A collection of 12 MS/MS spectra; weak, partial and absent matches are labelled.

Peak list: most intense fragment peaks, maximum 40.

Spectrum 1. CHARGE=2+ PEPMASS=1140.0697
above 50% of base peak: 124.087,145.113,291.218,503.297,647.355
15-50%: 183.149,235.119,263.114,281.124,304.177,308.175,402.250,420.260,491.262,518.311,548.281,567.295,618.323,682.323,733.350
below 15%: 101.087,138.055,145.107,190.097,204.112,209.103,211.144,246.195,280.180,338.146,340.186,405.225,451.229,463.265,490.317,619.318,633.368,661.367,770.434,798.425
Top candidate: [iTRAQ4plex]-YPIE[Methyl]HGIITNWDDM[Oxidation]EK[iTRAQ4plex] (confidence 0.55); else [iTRAQ4plex]-YPIEHGIITNWD[Methyl]DM[Oxidation]EK[iTRAQ4plex] (confidence 0.25)
These differ only in where the modification sits.
Annotation under the best match: 291.218 [y1] | 420.260 [y2] | 567.295 [y3] | 682.323 [y4] | 308.175 [b1] | 405.225 [b2] | 518.311 [b3] | 661.367 [b4] | 798.425 [b5] | 402.250 [y2-H2O] | 503.297 [y3-CH4SO] | 618.323 [y4-CH4SO] | 733.350 [y5-CH4SO] | 280.180 [a1] | 490.317 [a3] | 770.434 [a5] | 338.146 [E[Methyl]HG internal] | 451.229 [IE[Methyl]HG internal] | 491.262 [PIE[Methyl]H internal] | 548.281 [PIE[Methyl]HG internal]

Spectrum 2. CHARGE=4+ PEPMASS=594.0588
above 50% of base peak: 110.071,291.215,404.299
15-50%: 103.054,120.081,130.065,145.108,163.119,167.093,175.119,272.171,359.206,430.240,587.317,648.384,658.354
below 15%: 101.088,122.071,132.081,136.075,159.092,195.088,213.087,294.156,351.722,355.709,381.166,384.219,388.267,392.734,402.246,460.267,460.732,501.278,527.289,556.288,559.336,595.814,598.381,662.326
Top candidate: [iTRAQ4plex]-VDIDAPDVDVHGPDWH[Carbamidomethyl]LK[iTRAQ4plex] (confidence 0.75)
Annotation: 291.215 [y1] | 404.299 [y2] | 598.381 [y3] | 392.734 [y4^2+] | 527.289 [y7^2+] | 595.814 [y8^2+] | 359.206 [b2] | 587.317 [b4] | 658.354 [b5] | 384.219 [y4-NH3^2+] | 167.093 [HG-CO internal] | 195.088 [HG internal] | 213.087 [PD internal] | 294.156 [VHG internal] | 381.166 [WH[Carbamidomethyl] internal] | 110.071 [imm H] | 159.092 [imm W] | 145.108 [whole tag]

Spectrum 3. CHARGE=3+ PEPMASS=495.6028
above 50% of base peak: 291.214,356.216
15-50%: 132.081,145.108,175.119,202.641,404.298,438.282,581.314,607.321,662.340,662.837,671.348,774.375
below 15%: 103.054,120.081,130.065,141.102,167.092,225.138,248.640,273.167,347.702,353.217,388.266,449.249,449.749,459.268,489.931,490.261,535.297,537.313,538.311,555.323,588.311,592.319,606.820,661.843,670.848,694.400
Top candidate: [iTRAQ4plex]-QSVEADIN[Ammonia-loss]GLRR (confidence 0.35)
Annotation: 175.119 [y1] | 356.216 [y6^2+] | 449.249 [y8^2+] | 606.820 [y11^2+] | 273.167 [b1] | 459.268 [b3] | 588.311 [b4] | 774.375 [b6] | 581.314 [y5-NH3] | 694.400 [y6-NH3] | 347.702 [y6-NH3^2+] | 489.931 [p-NH3^3+] | 145.108 [whole tag] | 449.749 [y8^2+ 13C] | 490.261 [p-NH3^3+ 13C] | 607.321 [y11^2+ 13C]

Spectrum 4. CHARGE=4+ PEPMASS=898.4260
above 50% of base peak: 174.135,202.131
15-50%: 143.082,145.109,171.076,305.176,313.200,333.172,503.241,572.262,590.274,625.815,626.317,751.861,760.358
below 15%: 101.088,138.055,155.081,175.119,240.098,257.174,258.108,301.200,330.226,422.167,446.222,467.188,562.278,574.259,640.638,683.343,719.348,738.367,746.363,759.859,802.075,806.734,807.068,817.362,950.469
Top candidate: [iTRAQ4plex]-GMP[Oxidation]GSP[Oxidation]GGP[Oxidation]GSDGK[iTRAQ4plex]P[Oxidation]GPPGSQGESGRP[Oxidation]GPP[Oxidation]GPSGPR (confidence 0.20); else [iTRAQ4plex]-GMP[Oxidation]GSP[Oxidation]GGPGSDGK[iTRAQ4plex]P[Oxidation]GPP[Oxidation]GSQGESGRP[Oxidation]GPP[Oxidation]GPSGPR (confidence 0.15)
These differ only in where the modification sits.
Annotation under the best match: 175.119 [y1] | 683.343 [y7] | 950.469 [y10] | 625.815 [y13^2+] | 202.131 [b1] | 333.172 [b2] | 446.222 [b3] | 503.241 [b4] | 590.274 [b5] | 817.362 [b8] | 759.859 [b14^2+] | 572.262 [b5-H2O] | 174.135 [a1] | 305.176 [a2] | 562.278 [a5] | 143.082 [P[Oxidation]G-CO internal] | 155.081 [GP internal] | 171.076 [P[Oxidation]G internal] | 240.098 [P[Oxidation]GS-H2O internal] | 258.108 [P[Oxidation]GS internal] | 330.226 [GK[iTRAQ4plex] internal] | 145.109 [whole tag] | 626.317 [y13^2+ 13C] | 760.358 [b14^2+ 13C]

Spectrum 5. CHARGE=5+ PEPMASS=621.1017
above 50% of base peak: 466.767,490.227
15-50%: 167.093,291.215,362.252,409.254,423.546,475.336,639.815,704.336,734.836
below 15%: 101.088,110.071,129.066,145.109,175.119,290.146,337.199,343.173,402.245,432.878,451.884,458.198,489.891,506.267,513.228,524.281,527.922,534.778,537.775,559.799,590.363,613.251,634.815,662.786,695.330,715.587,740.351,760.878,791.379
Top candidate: [iTRAQ4plex]-VHK[iTRAQ4plex]EC[Carbamidomethyl]C[Carbamidomethyl]H[Carbamidomethyl]GDLLEC[Carbamidomethyl]ADDRADLAK[iTRAQ4plex] (confidence 0.30); else [iTRAQ4plex]-VH[Carbamidomethyl]K[iTRAQ4plex]EC[Carbamidomethyl]C[Carbamidomethyl]HGDLLEC[Carbamidomethyl]ADDRADLAK[iTRAQ4plex] (confidence 0.30); else [iTRAQ4plex]-VHK[iTRAQ4plex]E[Carbamidomethyl]C[Carbamidomethyl]C[Carbamidomethyl]HGDLLEC[Carbamidomethyl]ADDRADLAK[iTRAQ4plex] (confidence 0.10)
These differ only in where the modification sits.
Annotation under the best match: 291.215 [y1] | 362.252 [y2] | 475.336 [y3] | 590.363 [y4] | 409.254 [y6^2+] | 466.767 [y7^2+] | 524.281 [y8^2+] | 559.799 [y9^2+] | 639.815 [y10^2+] | 704.336 [y11^2+] | 760.878 [y12^2+] | 432.878 [b7^3+] | 451.884 [b8^3+] | 734.836 [b9^2+] | 490.227 [b9^3+] | 791.379 [b10^2+] | 527.922 [b10^3+] | 695.330 [y11-H2O^2+] | 343.173 [DRA internal] | 402.245 [K[iTRAQ4plex]E internal] | 458.198 [ADDR internal] | 110.071 [imm H] | 145.109 [whole tag]

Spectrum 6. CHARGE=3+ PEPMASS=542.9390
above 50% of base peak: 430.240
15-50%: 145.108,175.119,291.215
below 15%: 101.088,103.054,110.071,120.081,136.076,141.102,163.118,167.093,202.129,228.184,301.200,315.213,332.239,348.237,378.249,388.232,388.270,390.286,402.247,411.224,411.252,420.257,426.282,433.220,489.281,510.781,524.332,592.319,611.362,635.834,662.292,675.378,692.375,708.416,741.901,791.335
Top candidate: [iTRAQ4plex]-QEYD[Dehydrated]EAGPSIVHR (confidence 0.45); else [iTRAQ4plex]-QE[Dehydrated]YDEAGPSIVHR (confidence 0.35)
These differ only in where the modification sits.
Annotation under the best match: 175.119 [y1] | 411.252 [y3] | 524.332 [y4] | 611.362 [y5] | 708.416 [y6] | 662.292 [b4] | 791.335 [b5] | 110.071 [imm H] | 136.076 [imm Y] | 145.108 [whole tag]

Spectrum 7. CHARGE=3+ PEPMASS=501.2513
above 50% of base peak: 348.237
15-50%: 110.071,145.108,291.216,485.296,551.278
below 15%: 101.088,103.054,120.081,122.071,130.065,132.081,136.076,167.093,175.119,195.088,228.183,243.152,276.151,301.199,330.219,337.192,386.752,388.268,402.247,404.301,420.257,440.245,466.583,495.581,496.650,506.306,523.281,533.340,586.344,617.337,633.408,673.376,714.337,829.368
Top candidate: [iTRAQ4plex]-MFQYDSTHGK[iTRAQ4plex] (confidence 0.99)
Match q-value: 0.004
Specificity: one end was not made by the enzyme
Annotation: 291.216 [y1] | 348.237 [y2] | 485.296 [y3] | 243.152 [y3^2+] | 586.344 [y4] | 673.376 [y5] | 337.192 [y5^2+] | 276.151 [b1] | 551.278 [b3] | 714.337 [b4] | 829.368 [b5] | 523.281 [a3] | 167.093 [HG-CO internal] | 195.088 [HG internal] | 110.071 [imm H] | 120.081 [imm F] | 136.076 [imm Y] | 145.108 [whole tag]

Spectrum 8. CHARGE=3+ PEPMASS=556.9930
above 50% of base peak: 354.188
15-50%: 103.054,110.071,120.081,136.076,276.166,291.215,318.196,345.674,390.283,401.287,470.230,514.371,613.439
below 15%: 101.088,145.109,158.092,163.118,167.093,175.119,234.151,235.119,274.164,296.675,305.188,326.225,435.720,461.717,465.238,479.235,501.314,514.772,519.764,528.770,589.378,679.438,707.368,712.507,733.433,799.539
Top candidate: [iTRAQ4plex]-RH[Carbamidomethyl]PDYSVVLLLR (confidence 0.70)
Annotation: 175.119 [y1] | 401.287 [y3] | 514.371 [y4] | 613.439 [y5] | 712.507 [y6] | 799.539 [y7] | 296.675 [b3^2+] | 707.368 [b4] | 354.188 [b4^2+] | 435.720 [b5^2+] | 479.235 [b6^2+] | 528.770 [b7^2+] | 158.092 [y1-NH3] | 345.674 [b4-NH3^2+] | 470.230 [b6-H2O^2+] | 519.764 [b7-H2O^2+] | 110.071 [imm H] | 136.076 [imm Y] | 145.109 [whole tag]

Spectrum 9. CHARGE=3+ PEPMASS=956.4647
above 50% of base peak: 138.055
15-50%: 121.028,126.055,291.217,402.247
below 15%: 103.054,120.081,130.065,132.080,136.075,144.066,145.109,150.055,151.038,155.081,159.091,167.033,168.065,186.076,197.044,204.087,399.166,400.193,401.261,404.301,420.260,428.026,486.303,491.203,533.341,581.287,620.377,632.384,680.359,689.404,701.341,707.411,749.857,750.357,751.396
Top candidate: [iTRAQ4plex]-LC[Carbamidomethyl]YVALDFEQ[Deamidated]EMATVASSSSLEK[iTRAQ4plex] (confidence 0.70); else [iTRAQ4plex]-LC[Carbamidomethyl]YVALDFEQEMATVASSSSLEK[iTRAQ4plex] as its M+1 isotope (confidence 0.20)
The 1 Da shift has two readings: isotope or deamidation.
Annotation under the best match: 291.217 [y1] | 420.260 [y2] | 533.341 [y3] | 620.377 [y4] | 707.411 [y5] | 581.287 [b3] | 680.359 [b4] | 751.396 [b5] | 402.247 [y2-H2O] | 689.404 [y5-H2O] | 120.081 [imm F] | 136.075 [imm Y] | 145.109 [whole tag]

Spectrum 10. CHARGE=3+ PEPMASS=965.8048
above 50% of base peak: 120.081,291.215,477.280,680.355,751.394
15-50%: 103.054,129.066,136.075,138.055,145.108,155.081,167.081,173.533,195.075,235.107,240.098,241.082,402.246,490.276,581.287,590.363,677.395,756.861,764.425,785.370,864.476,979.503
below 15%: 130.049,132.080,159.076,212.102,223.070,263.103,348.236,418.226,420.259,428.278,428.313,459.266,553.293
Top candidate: [iTRAQ4plex]-LC[Carbamidomethyl]YVALDFEQEMATAASSSSLE[Carbamidomethyl]K[iTRAQ4plex] (confidence 0.75)
Annotation: 291.215 [y1] | 477.280 [y2] | 590.363 [y3] | 677.395 [y4] | 764.425 [y5] | 418.226 [b2] | 581.287 [b3] | 680.355 [b4] | 751.394 [b5] | 864.476 [b6] | 979.503 [b7] | 459.266 [y2-H2O] | 553.293 [a3] | 159.076 [AS internal] | 235.107 [DF-CO internal] | 263.103 [DF internal] | 120.081 [imm F] | 136.075 [imm Y] | 145.108 [whole tag]

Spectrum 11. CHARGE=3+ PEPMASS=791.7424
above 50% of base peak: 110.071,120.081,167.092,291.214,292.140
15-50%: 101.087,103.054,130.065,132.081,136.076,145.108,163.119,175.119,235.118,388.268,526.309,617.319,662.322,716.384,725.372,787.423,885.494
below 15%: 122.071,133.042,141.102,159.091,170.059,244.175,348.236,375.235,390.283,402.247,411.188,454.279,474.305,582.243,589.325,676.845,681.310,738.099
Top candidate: [iTRAQ4plex]-VVGGC[Carbamidomethyl]VAHPH[Carbamidomethyl]SWPWQVSLR (confidence 0.70)
Annotation: 175.119 [y1] | 375.235 [y3] | 474.305 [y4] | 885.494 [y7] | 676.845 [y10^2+] | 725.372 [y11^2+] | 244.175 [b1] | 617.319 [b5] | 716.384 [b6] | 787.423 [b7] | 589.325 [a5] | 110.071 [imm H] | 133.042 [imm C(cam)] | 159.091 [imm W] | 145.108 [whole tag]

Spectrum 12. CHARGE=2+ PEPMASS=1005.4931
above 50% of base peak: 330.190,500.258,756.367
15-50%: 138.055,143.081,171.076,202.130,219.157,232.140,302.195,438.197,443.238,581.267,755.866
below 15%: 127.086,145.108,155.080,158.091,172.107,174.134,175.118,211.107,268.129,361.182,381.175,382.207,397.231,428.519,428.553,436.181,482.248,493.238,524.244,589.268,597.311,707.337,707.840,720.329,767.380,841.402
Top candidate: [iTRAQ4plex]-GQP[Oxidation]GPP[Oxidation]GPQGPP[Oxidation]GIGYEGR (confidence 0.65); else [iTRAQ4plex]-GQP[Oxidation]GPP[Oxidation]GP[Oxidation]QGPPGIGYEGR (confidence 0.05)
These differ only in where the modification sits.
Annotation under the best match: 175.118 [y1] | 232.140 [y2] | 361.182 [y3] | 524.244 [y4] | 581.267 [y5] | 707.337 [y14^2+] | 755.866 [y15^2+] | 202.130 [b1] | 330.190 [b2] | 443.238 [b3] | 500.258 [b4] | 597.311 [b5] | 767.380 [b7] | 158.091 [y1-NH3] | 482.248 [b4-H2O] | 174.134 [a1] | 302.195 [a2] | 127.086 [GP-CO internal] | 143.081 [P[Oxidation]G-CO internal] | 155.080 [GP internal] | 171.076 [P[Oxidation]G internal] | 211.107 [PP[Oxidation] internal] | 268.129 [P[Oxidation]GP internal] | 381.175 [P[Oxidation]GPP[Oxidation] internal] | 438.197 [P[Oxidation]GPP[Oxidation]G internal] | 493.238 [PP[Oxidation]GPQ internal] | 145.108 [whole tag] | 707.840 [y14^2+ 13C]

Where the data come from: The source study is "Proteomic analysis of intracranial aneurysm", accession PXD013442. The sample was taken from Homo sapiens. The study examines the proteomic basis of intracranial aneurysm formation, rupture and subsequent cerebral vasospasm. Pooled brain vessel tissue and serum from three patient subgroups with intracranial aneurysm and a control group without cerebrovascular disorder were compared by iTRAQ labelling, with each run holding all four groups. Experimental condition: material: brain vessel tissue; groups in itraq mix: control and three intracranial aneurysm subgroups (pooled). Enzyme used for proteolysis: trypsin. MS instrument: LTQ Orbitrap | fragmentation: HCD.